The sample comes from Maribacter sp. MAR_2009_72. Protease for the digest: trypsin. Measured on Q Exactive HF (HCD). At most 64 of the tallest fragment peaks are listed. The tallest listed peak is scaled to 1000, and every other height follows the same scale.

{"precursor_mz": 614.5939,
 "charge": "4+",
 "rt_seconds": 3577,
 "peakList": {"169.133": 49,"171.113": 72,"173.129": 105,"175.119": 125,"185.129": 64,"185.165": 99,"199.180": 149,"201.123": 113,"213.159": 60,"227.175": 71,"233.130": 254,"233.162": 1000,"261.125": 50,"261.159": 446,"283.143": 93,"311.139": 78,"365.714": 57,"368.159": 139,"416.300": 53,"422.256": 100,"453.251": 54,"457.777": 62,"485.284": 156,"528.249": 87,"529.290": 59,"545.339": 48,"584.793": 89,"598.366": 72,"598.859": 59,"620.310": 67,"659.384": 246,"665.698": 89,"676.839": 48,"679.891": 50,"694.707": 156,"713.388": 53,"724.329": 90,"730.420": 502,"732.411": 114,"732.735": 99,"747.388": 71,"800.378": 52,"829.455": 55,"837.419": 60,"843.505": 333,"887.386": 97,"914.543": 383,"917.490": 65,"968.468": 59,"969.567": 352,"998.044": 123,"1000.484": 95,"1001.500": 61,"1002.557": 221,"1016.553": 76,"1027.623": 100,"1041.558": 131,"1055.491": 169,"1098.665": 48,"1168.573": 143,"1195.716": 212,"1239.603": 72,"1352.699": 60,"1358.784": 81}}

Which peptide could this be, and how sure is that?
FILSGGGTGGHIYPAIAIANELKR
How sure: 99%
Alternative assignments: none close

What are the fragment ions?
173.129 → internal-LS-CO
175.119 → y1
185.129 → internal-AI
199.180 → internal-IL-CO
201.123 → internal-LS
227.175 → internal-IL
233.130 → internal-YP-CO
233.162 → a2
261.125 → internal-YP
261.159 → b2
365.714 → y6++
416.300 → y3
422.256 → y7++
457.777 → y8++
545.339 → y4
598.366 → y11++
659.384 → y5
665.698 → y20+++
679.891 → y12++
694.707 → y21+++
713.388 → y6-NH3
730.420 → y6
843.505 → y7
914.543 → y8
998.044 → y20++
1027.623 → y9
1041.558 → y21++
1098.665 → y10
1195.716 → y11
1358.784 → y12

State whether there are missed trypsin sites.
After K23; 1 in total.

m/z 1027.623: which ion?
For m/z 1027.623, the assignment is y9: the last 9 residues (IAIANELKR), charge 1+.

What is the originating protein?
UDP-N-acetylglucosamine--N-acetylmuramyl-(pentapeptide) pyrophosphoryl-undecaprenol N-acetylglucosamine transferase (murG, A0ABY0U387, Maribacter dokdonensis), residues 6 to 29.

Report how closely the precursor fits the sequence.
Taking 614.5919 as the calculated m/z, the error equals +3.3 ppm.